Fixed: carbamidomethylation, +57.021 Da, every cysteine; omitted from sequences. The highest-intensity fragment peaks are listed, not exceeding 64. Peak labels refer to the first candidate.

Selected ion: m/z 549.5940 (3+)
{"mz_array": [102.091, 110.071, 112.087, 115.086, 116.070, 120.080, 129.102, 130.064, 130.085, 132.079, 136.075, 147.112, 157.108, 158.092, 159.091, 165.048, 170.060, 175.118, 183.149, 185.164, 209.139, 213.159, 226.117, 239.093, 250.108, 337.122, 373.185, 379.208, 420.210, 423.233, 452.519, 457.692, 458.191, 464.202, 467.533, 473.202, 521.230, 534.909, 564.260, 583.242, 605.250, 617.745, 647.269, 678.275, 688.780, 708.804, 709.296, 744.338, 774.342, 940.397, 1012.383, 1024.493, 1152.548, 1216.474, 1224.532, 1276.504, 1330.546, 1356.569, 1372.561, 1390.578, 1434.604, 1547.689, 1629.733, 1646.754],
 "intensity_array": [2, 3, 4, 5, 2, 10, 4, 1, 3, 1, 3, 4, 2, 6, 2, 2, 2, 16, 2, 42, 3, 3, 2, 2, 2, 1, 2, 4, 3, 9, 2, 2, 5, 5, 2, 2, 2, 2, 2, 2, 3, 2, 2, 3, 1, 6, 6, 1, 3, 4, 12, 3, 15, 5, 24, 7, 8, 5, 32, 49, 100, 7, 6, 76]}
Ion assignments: no assignments
Interpretation: unidentified
Precursor neutral mass: 1645.760 Da

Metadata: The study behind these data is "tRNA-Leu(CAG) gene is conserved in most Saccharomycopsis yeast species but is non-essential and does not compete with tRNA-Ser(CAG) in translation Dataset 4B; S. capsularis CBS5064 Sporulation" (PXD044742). The material is from Saccharomycopsis capsularis. Proteins were proteolysed with trypsin. The data come from Q Exactive. The peak lists were processed by MaxQuant, which moves fragments of known charge to their 1+ m/z.